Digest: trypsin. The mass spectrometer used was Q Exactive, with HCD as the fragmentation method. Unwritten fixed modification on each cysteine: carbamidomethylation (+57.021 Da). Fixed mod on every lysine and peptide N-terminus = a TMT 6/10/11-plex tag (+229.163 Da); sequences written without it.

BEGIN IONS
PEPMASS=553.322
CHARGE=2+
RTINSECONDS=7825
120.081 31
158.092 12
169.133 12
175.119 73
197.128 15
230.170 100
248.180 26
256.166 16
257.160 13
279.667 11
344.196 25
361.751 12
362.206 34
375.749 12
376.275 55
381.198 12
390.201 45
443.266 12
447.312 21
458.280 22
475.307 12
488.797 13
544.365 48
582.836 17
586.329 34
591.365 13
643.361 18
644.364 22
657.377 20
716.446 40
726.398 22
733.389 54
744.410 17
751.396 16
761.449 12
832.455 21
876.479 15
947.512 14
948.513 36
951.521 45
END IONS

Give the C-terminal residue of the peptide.
Arginine [R].

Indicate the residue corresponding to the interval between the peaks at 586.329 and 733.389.
Measured gap 147.060 versus residue mass 147.068: a match to phenylalanine (F).

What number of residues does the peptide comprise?
Length: 7 residues.

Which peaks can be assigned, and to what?
imm. F at 120.081, y1-NH3 at 158.092, y1 at 175.119, cleaved tag at 230.170, y2-NH3 at 257.160, int(PVF) at 344.196, a1 at 362.206, b1 at 390.201, int(PVFV) at 443.266, b3 at 586.329, y6 at 716.446, b4 at 733.389, b5 at 832.455

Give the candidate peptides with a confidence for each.
CPVFVVR 98%

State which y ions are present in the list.
y1 and y6.

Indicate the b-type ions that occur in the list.
b1, b3, b4 and b5.

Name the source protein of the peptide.
pre-mRNA 3' end processing protein WDR33 (WDR33, Q9C0J8), residues 120 to 126.

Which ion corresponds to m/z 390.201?
The identity of the m/z 390.201 peak is b1: the first residue (C), charge 1+.